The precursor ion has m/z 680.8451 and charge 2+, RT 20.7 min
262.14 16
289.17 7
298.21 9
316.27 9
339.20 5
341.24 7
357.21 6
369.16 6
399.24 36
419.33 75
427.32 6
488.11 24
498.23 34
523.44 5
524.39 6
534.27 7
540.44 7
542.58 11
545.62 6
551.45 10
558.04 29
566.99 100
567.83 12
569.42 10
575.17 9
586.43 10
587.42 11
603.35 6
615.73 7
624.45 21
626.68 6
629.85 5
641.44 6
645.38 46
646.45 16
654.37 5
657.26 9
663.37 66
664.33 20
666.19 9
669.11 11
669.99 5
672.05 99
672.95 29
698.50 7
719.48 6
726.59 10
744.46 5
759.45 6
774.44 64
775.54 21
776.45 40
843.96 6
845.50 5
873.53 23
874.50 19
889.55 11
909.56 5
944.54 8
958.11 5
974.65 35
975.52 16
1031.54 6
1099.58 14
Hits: {"LDSATVEFVHSR": "99%"}
Calculated mass: 1359.6783 Da; Mass error: -1.9 ppm; Intensity explained: 55%
Peaks accounted for: 566.99 [y10++], 672.05 [precursor-H2O++], 774.44 [y6], 645.38 [y5], 399.24 [y3], 974.65 [y8], 498.23 [y4], 488.11 [y8++ or b5], 873.53 [y7], 775.54 [y6 M+1], 624.45 [y11++], 262.14 [y2], 975.52 [y8 M+1], 646.45 [y5 M+1], 1099.58 [b10], 587.42 [b6], 569.42 [b6-H2O], 298.21 [b3-H2O], 316.27 [b3], 944.54 [b9-H2O], 698.50 [b7-H2O], 369.16 [b4-H2O], 523.44 [y9++], 845.50 [b8-H2O]

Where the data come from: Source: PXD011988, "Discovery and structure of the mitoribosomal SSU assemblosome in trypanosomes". Source organism: Trypanosoma brucei brucei TREU927. Recorded for this sample: strain: TREU927; material: affinity-purified mitoribosomal small subunit assembly intermediate. Cleaved with trypsin. Source instrument: LTQ Orbitrap Elite. Fragment m/z values are accurate only to about 0.5.